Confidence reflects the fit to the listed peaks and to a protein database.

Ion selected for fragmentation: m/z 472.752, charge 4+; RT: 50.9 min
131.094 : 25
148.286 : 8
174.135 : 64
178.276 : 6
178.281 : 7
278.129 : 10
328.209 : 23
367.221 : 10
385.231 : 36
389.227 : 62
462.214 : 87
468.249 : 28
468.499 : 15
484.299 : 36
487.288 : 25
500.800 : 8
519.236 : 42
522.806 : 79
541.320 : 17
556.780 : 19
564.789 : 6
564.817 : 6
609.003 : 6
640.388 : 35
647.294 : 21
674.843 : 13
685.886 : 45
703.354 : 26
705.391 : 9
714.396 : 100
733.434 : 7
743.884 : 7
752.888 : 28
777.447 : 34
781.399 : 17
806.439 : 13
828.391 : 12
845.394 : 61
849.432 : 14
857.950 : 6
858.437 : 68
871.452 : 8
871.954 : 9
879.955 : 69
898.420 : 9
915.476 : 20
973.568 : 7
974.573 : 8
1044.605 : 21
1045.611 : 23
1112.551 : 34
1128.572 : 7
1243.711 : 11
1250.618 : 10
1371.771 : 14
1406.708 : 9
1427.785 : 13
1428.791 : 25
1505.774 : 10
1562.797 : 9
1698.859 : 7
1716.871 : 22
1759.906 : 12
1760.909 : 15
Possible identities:
- RGPGVGVHVPATPQGSPM(ox)K (99%)
Share of listed intensity explained: 81%
Bonds covered: 14 of 18
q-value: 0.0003
From protein: Tubulin-specific chaperone cofactor E-like protein (Tbcel, Q8C5W3)
Residues: 26-44
Species: Mus musculus
Measured neutral mass: 1886.979 Da
Order not fixed by the main ion series: G2-P3, V9-P10, T12-P13, S16-P17
Matched peaks:
131.094 : 25 [z1]
148.286 : 8 [n/a]
174.135 : 64 [c1]
178.276 : 6 [n/a]
178.281 : 7 [n/a]
278.129 : 10 [z2]
328.209 : 23 [c3]
367.221 : 10 [n/a]
385.231 : 36 [c4]
389.227 : 62 [c8²⁺]
462.214 : 87 [z4]
468.249 : 28 [n/a]
468.499 : 15 [n/a]
484.299 : 36 [c5]
487.288 : 25 [c10²⁺]
500.800 : 8 [n/a]
519.236 : 42 [z5]
522.806 : 79 [c11²⁺]
541.320 : 17 [c6]
556.780 : 19 [z11²⁺]
564.789 : 6 [n/a]
564.817 : 6 [n/a]
609.003 : 6 [n/a]
640.388 : 35 [c7]
647.294 : 21 [z6]
674.843 : 13 [z13²⁺]
685.886 : 45 [c14²⁺]
703.354 : 26 [z14²⁺]
705.391 : 9 [n/a]
714.396 : 100 [c15²⁺]
733.434 : 7 [n/a]
743.884 : 7 [n/a]
752.888 : 28 [z15²⁺]
777.447 : 34 [c8]
781.399 : 17 [z16²⁺]
806.439 : 13 [c17²⁺]
828.391 : 12 [n/a]
845.394 : 61 [z8]
849.432 : 14 [n/a]
857.950 : 6 [n/a]
858.437 : 68 [z18²⁺]
871.452 : 8 [n/a]
871.954 : 9 [n/a]
879.955 : 69 [c18²⁺]
898.420 : 9 [n/a]
915.476 : 20 [n/a]
973.568 : 7 [c10]
974.573 : 8 [c10+i]
1044.605 : 21 [c11]
1045.611 : 23 [c11+i]
1112.551 : 34 [z11]
1128.572 : 7 [y11]
1243.711 : 11 [n/a]
1250.618 : 10 [z12+H]
1371.771 : 14 [n/a]
1406.708 : 9 [z14+H]
1427.785 : 13 [c15]
1428.791 : 25 [n/a]
1505.774 : 10 [z15+H]
1562.797 : 9 [z16+H]
1698.859 : 7 [n/a]
1716.871 : 22 [z18+H]
1759.906 : 12 [n/a]
1760.909 : 15 [n/a]

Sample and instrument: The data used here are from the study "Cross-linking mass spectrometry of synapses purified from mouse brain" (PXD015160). Organism: Mus musculus. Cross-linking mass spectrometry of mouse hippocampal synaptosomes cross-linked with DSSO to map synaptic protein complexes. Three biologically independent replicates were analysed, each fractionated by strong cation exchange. The sample: material: hippocampal synaptosomes; treatment: DSSO cross-linking. The protease here was trypsin. Spectra from LTQ Orbitrap, fragmentation method ETD.